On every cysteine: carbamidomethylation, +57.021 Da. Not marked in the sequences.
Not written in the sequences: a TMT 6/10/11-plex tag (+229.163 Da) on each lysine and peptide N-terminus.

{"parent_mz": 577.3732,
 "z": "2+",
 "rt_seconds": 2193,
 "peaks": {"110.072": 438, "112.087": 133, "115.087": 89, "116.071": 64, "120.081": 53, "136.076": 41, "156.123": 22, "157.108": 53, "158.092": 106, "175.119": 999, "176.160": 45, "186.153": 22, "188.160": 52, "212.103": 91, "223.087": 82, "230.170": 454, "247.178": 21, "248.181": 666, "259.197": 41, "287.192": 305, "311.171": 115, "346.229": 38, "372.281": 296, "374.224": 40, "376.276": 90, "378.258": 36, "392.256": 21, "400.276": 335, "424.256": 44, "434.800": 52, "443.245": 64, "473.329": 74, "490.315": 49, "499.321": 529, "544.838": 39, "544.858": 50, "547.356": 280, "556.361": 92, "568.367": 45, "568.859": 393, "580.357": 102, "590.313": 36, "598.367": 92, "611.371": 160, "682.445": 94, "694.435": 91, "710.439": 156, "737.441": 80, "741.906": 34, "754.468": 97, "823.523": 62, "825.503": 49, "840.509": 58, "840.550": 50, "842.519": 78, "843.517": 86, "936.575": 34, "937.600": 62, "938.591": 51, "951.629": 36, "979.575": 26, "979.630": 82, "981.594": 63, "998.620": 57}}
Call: GIPNVLRR, high
Precursor mass error: +2.1 ppm; Bonds covered: 6 of 7; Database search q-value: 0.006; Precursor neutral mass: 1152.732 Da; Order taken from the database: P3-N4
Explained peaks:
ion	m/z
immonium R-NH3	112.087
y1-H2O	157.108
y1-NH3	158.092
y1	175.119
whole tag	230.170
a1	259.197
b1	287.192
internal PNV	311.171
a2	372.281
b2	400.276
internal IPNV	424.256
b7(2+)	490.315
precursor-H2O(2+)	568.367
precursor-NH3(2+)	568.859
internal PNVLR	580.357
b4	611.371
a5	682.445
b5	710.439
y6-NH3	737.441
y6	754.468
b6	823.523
a7	951.629
b7	979.630

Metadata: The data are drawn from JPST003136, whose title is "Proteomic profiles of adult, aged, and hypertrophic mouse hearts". The sample derives from Mus musculus. Digestion was done with trypsin. Instrument: Q Exactive; fragmentation: HCD.